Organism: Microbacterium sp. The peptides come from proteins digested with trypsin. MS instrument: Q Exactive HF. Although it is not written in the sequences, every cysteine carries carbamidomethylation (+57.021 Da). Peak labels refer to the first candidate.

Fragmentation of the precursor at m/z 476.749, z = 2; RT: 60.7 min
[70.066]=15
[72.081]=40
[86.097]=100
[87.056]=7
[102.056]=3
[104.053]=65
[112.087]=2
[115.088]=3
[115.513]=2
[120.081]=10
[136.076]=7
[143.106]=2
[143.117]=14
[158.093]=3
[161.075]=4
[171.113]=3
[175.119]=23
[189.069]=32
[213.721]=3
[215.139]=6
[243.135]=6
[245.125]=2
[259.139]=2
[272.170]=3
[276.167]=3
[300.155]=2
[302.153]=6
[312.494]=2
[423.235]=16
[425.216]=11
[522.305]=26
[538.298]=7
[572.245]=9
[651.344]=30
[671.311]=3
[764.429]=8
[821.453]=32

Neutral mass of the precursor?
951.483 Da [(m/z − 1.00728) × 2].

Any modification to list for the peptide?
No modification to report.

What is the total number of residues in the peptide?
Its length is 8 residues.

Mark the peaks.
m/z 72.081: imm(V)
m/z 86.097: imm(L/I)
m/z 102.056: imm(E)
m/z 104.053: imm(M)
m/z 112.087: imm(R-NH3)
m/z 120.081: imm(F)
m/z 143.117: int(GL-CO)
m/z 158.093: y1-NH3
m/z 161.075: a2
m/z 171.113: int(GL)
m/z 175.119: y1
m/z 189.069: b2
m/z 215.139: int(LE-CO)
m/z 243.135: int(LE)
m/z 259.139: y2-NH3
m/z 276.167: y2
m/z 300.155: int(GLE)
m/z 302.153: b3
m/z 423.235: y3
m/z 522.305: y4
m/z 651.344: y5
m/z 764.429: y6
m/z 821.453: y7

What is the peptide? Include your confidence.
1. MGLEVFTR	firm, 99%

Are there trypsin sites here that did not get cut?
Count: 0.

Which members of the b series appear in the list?
b2 and b3.

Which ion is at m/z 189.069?
The peak at m/z 189.069 is assigned to b2, which represents the first 2 residues (MG), charge 1+.

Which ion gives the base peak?
The ion at m/z 86.097 is imm(L/I), corresponding to the immonium ion of leucine or isoleucine.